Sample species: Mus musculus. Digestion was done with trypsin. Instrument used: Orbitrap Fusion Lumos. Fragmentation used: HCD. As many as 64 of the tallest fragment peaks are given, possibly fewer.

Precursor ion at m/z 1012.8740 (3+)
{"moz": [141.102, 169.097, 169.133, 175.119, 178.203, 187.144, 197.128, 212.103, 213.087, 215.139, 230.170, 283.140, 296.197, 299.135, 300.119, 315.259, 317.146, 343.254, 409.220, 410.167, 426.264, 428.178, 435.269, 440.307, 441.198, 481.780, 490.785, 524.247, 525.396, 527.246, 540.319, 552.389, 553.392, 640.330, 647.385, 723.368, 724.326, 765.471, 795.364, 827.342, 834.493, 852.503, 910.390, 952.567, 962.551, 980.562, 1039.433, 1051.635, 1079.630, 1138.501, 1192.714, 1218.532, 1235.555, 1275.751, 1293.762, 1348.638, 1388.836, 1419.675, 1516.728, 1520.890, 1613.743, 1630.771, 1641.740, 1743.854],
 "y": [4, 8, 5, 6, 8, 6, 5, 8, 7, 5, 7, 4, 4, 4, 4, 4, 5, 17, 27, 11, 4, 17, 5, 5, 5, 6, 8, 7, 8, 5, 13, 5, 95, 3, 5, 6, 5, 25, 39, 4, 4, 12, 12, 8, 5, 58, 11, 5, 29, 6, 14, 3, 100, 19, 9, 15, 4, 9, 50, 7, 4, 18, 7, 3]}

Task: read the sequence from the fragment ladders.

Given a precursor m/z of 1012.8740 and a charge of 3+, the neutral mass equals 3035.600 Da.

The y-ion series, read from the C-terminus, with a start of 19.018 (water plus a proton):
y1 175.119: +156.101 = R
y3 409.220: +234.101 = a gap (could be A + Y, or F + S, or H + P, in either order)
y4 524.247: +115.027 = D
y6 724.326: +200.079 = a gap (could be A + E, in either order)
y7 795.364: +71.038 = A
y8 910.390: +115.026 = D
y9 1039.433: +129.043 = E
y10 1138.501: +99.068 = V
y11 1235.555: +97.054 = P
y12 1348.638: +113.083 = L/I
y13 1419.675: +71.037 = A
y14 1516.728: +97.053 = P
y15 1630.771: +114.043 = N
y16 1743.854: +113.083 = L/I
Whole peptide (MH+) minus the last y ion: 1292.75 = residues not identified by this step

b ladder, read from the N-terminal end, beginning with a proton (1.007):
b1 343.254: +342.247 = L/I with the terminal +229.16
b2 440.307: +97.053 = P
b3 553.392: +113.085 = L/I
b5 765.471: +212.079 = a gap (could be D + P, in either order)
b6 852.503: +87.032 = S
b7 980.562: +128.059 = Q
b8 1079.630: +99.068 = V
b9 1192.714: +113.084 = L/I
b10 1293.762: +101.048 = T
b12 1520.890: +227.128 = a gap (could be A + R, or L/I + N, or Q + V, in either order)

These steps get as far as [+229.1629]-LPL[gap 212.079]SQVLTLNPALPVEDA[gap 200.079]D[gap 234.101]R, leaving the gaps open. Any L could be I.

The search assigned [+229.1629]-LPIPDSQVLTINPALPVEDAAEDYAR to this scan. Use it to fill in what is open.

- PD: calculated 212.080, observed 212.079
- AE: calculated 200.080, observed 200.079
- YA: calculated 234.100, observed 234.101
Its calculated mass is 3035.602 Da, and the precursor gives 3035.600.

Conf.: confident, 99%
Peak assignments:
| m/z | ion |
|---|---|
| 141.102 | internal PA-CO |
| 169.097 | internal PA |
| 169.133 | internal PV-CO |
| 175.119 | y1 |
| 187.144 | internal LT-CO |
| 197.128 | internal PV |
| 212.103 | internal NP |
| 213.087 | internal PD |
| 215.139 | internal LT |
| 230.170 | cleaved tag |
| 283.140 | internal NPA |
| 300.119 | internal PDS |
| 315.259 | a1 |
| 343.254 | b1 |
| 409.220 | y3 |
| 428.178 | internal PDSQ |
| 440.307 | b2 |
| 441.198 | internal PVED |
| 524.247 | y4 |
| 525.396 | a3 |
| 527.246 | internal PDSQV |
| 553.392 | b3 |
| 640.330 | internal PDSQVL |
| 724.326 | y6 |
| 765.471 | b5 |
| 795.364 | y7 |
| 834.493 | b6-H2O |
| 852.503 | b6 |
| 910.390 | y8 |
| 952.567 | a7 |
| 962.551 | b7-H2O |
| 980.562 | b7 |
| 1039.433 | y9 |
| 1051.635 | a8 |
| 1079.630 | b8 |
| 1138.501 | y10 |
| 1192.714 | b9 |
| 1218.532 | y11-NH3 |
| 1235.555 | y11 |
| 1275.751 | b10-H2O |
| 1293.762 | b10 |
| 1348.638 | y12 |
| 1388.836 | b11-H2O |
| 1419.675 | y13 |
| 1516.728 | y14 |
| 1520.890 | b12 |
| 1613.743 | y15-NH3 |
| 1630.771 | y15 |
| 1743.854 | y16 |